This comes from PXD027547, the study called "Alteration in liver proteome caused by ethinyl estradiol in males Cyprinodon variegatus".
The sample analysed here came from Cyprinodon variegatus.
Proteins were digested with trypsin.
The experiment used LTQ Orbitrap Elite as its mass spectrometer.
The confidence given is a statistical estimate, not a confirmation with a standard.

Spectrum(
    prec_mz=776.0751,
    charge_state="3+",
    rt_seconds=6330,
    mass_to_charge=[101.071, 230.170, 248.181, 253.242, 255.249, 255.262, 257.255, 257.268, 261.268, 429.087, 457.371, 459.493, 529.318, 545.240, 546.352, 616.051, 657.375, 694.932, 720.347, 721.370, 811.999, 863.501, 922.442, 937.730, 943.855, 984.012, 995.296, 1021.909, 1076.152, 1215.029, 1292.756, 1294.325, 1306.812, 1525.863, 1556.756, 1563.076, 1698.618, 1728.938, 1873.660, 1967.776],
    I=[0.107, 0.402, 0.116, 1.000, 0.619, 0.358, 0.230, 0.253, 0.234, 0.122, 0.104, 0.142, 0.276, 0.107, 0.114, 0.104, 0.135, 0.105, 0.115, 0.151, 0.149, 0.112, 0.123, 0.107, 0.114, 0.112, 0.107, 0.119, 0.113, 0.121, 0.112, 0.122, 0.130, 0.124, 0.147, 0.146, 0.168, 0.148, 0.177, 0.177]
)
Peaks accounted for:
  863.501 y5
  721.370 y10++
  1556.756 y11 +D
  529.318 b3 +[+229.1629]-ALD
  657.375 b4 +Q
  101.071 imm(Q)
  230.170 tag ion
What it could be: {"[+229.1629]-ALDQLDGTQYEEMK[+229.1629]AR": "good, 90%"}
PTMs: a TMT 6/10/11-plex tag on the N-terminus and a TMT 6/10/11-plex tag on K14 | Elemental formula: C94[13C]8H166N24[15N]2O33S | Matched intensity: 18% | Backbone bonds with an ion: 5 of 15 | Protein's organism: Cyprinodon variegatus | Neutral mass: 2325.203 Da